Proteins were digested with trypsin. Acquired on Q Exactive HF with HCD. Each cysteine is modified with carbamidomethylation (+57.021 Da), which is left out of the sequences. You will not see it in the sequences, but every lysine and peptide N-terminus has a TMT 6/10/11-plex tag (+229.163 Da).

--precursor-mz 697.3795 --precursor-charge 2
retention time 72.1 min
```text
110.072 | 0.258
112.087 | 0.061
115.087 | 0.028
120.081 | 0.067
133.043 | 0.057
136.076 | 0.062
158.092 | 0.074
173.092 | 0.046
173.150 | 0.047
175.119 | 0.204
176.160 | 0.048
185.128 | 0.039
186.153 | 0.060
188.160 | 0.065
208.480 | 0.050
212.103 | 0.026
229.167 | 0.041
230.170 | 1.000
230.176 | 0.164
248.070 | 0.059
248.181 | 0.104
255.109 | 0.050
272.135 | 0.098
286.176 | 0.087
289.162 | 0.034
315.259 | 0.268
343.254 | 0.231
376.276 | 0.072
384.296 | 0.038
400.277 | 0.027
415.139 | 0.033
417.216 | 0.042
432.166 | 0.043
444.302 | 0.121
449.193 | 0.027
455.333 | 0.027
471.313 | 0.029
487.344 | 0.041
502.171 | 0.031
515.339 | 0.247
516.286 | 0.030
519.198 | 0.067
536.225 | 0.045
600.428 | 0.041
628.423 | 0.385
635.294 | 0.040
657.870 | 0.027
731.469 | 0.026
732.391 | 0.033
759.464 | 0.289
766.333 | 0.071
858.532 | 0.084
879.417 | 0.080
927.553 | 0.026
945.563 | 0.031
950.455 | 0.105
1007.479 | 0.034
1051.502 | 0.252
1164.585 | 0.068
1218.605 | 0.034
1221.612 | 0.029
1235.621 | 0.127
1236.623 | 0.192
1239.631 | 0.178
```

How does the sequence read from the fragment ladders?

Taking the precursor at m/z 697.3795 with its charge of 2+, we get a neutral mass of 1392.744 Da.

y series from the C-terminal end, starting value H2O + H+ (19.018):
y1 175.119: +156.101 = R
y2 289.162: +114.043 = N
y3 449.193: +160.031 = C(+57.02)
y4 536.225: +87.032 = S
y5 635.294: +99.069 = V
y6 766.333: +131.039 = M
y7 879.417: +113.084 = L/I
y8 950.455: +71.038 = A
y9 1051.502: +101.047 = T
Remainder from the last y ion to MH+: 342.25 = L/I with the terminal +229.16

The b-ion series, read from the N-terminus, with a start of 1.007 (one proton):
b1 343.254: +342.247 = L/I with the terminal +229.16
b2 444.302: +101.048 = T
b3 515.339: +71.037 = A
b4 628.423: +113.084 = L/I
b5 759.464: +131.041 = M
b6 858.532: +99.068 = V
b7 945.563: +87.031 = S
Mass difference, last b ion to MH+ minus H2O: 430.18 = a gap that this step does not resolve

Calculated mass 1392.742 Da; matched peptide ITALMVSCNR. Note that the steps do not separate L from I.

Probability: 99%
What each peak is:
ion	m/z
tag ion	230.170
b4	628.423
b5	759.464
a1	315.259
y9	1051.502
b3	515.339
b1	343.254
y1	175.119
b2	444.302
y8	950.455
y2-NH3	272.135
internal-TAL	286.176
b6	858.532
y7	879.417
y1-NH3	158.092
y6	766.333
y4-NH3	519.198
imm. R-NH3	112.087
internal-SC	248.070
imm. C(cam)	133.043
internal-TA	173.092
y4	536.225
y3-NH3	432.166
internal-TALM	417.216
a3	487.344
a4	600.428
y5	635.294
internal-AL	185.128
y2	289.162
b7	945.563
y3	449.193
b7-H2O	927.553
a5	731.469